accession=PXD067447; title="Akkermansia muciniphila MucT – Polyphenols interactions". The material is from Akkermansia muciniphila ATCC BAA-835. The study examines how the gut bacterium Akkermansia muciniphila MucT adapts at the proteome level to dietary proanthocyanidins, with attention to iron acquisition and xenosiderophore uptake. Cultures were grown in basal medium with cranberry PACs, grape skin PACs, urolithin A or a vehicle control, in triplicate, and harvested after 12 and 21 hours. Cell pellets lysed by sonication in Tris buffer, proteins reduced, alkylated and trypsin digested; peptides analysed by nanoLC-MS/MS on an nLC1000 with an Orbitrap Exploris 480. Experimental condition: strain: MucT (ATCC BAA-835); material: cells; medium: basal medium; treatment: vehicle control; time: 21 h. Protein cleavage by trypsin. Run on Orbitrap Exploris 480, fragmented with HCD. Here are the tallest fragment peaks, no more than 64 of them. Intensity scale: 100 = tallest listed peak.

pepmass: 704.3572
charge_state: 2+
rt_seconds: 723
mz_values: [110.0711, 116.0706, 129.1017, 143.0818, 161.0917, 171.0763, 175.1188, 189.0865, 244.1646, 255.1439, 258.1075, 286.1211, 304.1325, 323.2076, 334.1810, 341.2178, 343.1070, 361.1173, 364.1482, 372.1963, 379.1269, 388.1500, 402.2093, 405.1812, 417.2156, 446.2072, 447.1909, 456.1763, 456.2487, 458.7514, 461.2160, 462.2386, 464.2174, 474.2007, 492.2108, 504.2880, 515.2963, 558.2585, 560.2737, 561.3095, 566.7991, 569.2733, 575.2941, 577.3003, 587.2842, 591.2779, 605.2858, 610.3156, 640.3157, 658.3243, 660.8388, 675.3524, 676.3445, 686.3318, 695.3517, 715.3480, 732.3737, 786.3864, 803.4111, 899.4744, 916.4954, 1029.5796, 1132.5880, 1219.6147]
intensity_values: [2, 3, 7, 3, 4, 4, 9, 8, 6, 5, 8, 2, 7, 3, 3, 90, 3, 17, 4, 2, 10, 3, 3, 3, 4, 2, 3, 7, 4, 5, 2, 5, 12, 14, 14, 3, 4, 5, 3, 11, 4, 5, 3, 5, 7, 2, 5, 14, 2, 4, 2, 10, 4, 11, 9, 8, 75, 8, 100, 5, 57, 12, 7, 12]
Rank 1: STSCLLAGNGGGSKR
Assignment confidence: 99%
Modifications: none
Share of listed intensity explained: 70%
Backbone bonds with an ion: 11 of 14
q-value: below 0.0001
Order taken from the database: G11-K14
Peaks accounted for: 803.4111 (y9), 732.3737 (y8), 916.4954 (y10), 361.1173 (b4-H2O), 492.2108 (b5), 474.2007 (b5-H2O), 610.3156 (y13 2+), 1029.5796 (y11), 464.2174 (a5), 1219.6147 (y13), 561.3095 (y6), 379.1269 (b4), 675.3524 (y7), 175.1188 (y1), 695.3517 (parent-H2O 2+), 189.0865 (b2), 786.3864 (y9-NH3), 715.3480 (b8-H2O), 258.1075 (b3-H2O), 304.1325 (internal SCL), 1132.5880 (y12), 587.2842 (b6-H2O), 458.7514 (y10 2+), 899.4744 (y10-NH3), 417.2156 (internal SCLL), 658.3243 (b7-H2O), 566.7991 (y12 2+), 161.0917 (a2), 515.2963 (y11 2+), 171.0763 (b2-H2O), 504.2880 (y5), 405.1812 (internal TSCL), 402.2093 (y9 2+), 660.8388 (y14 2+), 286.1211 (internal SCL-H2O)